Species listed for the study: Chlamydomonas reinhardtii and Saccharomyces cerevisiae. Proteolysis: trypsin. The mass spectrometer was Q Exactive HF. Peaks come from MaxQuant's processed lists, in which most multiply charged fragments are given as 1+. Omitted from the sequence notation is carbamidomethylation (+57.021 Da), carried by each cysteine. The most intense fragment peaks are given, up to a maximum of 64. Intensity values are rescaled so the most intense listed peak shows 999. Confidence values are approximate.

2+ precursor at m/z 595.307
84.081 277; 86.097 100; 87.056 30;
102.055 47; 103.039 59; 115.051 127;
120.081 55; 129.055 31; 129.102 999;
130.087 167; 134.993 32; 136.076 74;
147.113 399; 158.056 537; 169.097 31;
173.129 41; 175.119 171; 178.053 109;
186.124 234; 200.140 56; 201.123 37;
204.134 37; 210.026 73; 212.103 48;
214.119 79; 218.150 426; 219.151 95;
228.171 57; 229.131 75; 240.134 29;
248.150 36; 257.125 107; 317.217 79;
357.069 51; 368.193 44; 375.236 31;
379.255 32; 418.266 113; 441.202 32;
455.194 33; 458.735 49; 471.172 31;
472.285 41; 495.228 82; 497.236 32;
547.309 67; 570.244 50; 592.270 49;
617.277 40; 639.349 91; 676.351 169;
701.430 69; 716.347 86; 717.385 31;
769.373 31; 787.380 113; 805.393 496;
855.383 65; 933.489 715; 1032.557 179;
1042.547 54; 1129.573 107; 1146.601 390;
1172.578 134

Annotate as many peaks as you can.
y1 +K (147.113) | y2 +A (218.150) | y3 +V (317.217) | y4 +T (418.266) | y5 +E (547.309) | y6 +E (676.351) | y7 +E (805.393) | y8 +K (933.489) | y9 +V (1032.557) | b1 +[Carbamyl]-N (158.056) | b2 +V (257.125) | y1-H2O (129.102) | y1-NH3 (130.087) | y2-H2O (200.140) | y2-NH3 (201.123) | y7-H2O (787.380) | y8-NH3^2 (458.735) | b3-NH3 (368.193) | b4-NH3 (497.236) | b7-H2O (855.383) | a2 (229.131) | int VK (228.171) | imm K-NH3 (84.081) | imm N (87.056) | imm E (102.055) | y2 isotope (219.151)

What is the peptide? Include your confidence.
[Carbamyl]-NVKEEETVAK
Probability: 90%

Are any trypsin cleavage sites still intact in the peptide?
The peptide has 1, after K3.